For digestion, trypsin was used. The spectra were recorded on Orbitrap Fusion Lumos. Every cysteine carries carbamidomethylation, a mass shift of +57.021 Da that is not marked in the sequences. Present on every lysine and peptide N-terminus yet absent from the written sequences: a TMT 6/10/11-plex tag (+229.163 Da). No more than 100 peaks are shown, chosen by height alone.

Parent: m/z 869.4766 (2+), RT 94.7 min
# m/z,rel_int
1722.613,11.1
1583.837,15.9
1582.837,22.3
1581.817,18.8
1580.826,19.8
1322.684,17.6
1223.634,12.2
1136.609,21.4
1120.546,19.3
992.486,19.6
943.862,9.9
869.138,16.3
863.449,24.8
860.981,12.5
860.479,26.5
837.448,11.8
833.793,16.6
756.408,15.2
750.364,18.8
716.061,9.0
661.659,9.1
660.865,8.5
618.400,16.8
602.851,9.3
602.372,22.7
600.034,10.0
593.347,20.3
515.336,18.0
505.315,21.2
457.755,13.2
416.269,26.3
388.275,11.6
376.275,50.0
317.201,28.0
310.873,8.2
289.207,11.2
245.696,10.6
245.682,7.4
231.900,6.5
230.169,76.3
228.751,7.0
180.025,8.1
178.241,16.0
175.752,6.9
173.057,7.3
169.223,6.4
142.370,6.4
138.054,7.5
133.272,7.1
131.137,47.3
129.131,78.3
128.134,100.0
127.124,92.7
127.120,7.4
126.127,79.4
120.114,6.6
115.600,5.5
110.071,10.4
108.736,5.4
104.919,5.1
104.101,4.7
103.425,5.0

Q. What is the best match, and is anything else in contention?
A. SVSSCIEQLEK
Estimated confidence: almost certain, 99%

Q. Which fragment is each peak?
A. 376.28: y1, 505.32: y2, 618.40: y3, 1322.68: y9, 317.20: b1, 416.27: b2, 750.36: b5, 863.45: b6, 992.49: b7, 1120.55: b8, 289.21: a1, 388.28: a2, 230.17: whole tag, 126.13: reporter, 127.12: reporter, 127.12: reporter, 128.13: reporter, 129.13: reporter, 131.14: reporter